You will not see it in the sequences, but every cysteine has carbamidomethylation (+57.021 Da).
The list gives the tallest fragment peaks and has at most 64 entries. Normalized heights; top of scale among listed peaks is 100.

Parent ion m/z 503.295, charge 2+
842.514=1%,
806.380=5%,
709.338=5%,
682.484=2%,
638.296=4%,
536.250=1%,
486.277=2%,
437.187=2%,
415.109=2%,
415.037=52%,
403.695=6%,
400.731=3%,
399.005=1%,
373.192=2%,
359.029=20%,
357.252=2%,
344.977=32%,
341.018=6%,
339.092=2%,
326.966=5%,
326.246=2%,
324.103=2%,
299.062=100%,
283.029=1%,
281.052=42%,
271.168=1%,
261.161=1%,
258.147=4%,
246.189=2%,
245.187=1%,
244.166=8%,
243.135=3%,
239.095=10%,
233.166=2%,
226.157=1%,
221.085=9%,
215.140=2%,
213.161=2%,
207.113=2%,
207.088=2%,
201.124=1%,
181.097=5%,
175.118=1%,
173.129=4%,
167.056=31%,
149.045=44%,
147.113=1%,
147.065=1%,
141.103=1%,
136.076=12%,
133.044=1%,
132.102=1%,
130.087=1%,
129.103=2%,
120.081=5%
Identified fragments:
147.113  y1
244.166  y2
357.252  y3
682.484  y6
842.514  y7
324.103  b2
437.187  b3
536.250  b4
129.103  y1-18
130.087  y1-17
226.157  y2-18
133.044  imm. C(cam)
136.076  imm. Y
Rank 1: YCLVIIPK (0.90)
Modifications: only the fixed ones; Calculated monoisotopic mass: 1004.5729 Da; Matched intensity: 8%; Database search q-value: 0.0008; Protein's organism: Danio rerio; Measured neutral mass: 1004.575 Da; Order not fixed by the main ion series: none

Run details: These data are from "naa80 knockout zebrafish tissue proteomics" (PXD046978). Origin (species): Danio rerio. Zebrafish carrying CRISPR knockout alleles of naa80, the actin N-terminal acetyltransferase, were used to test whether Naa80 acetylates actins in vivo. Skeletal muscle, heart and gut from wild-type, heterozygous and homozygous (two allele) adult fish were analysed by shotgun proteomics to read actin N-terminal acetylation status. Sample conditions: material: gut; genotype: wild type. enzyme=trypsin. Mass spectrometer: Orbitrap Exploris 480. Fragmentation method: HCD.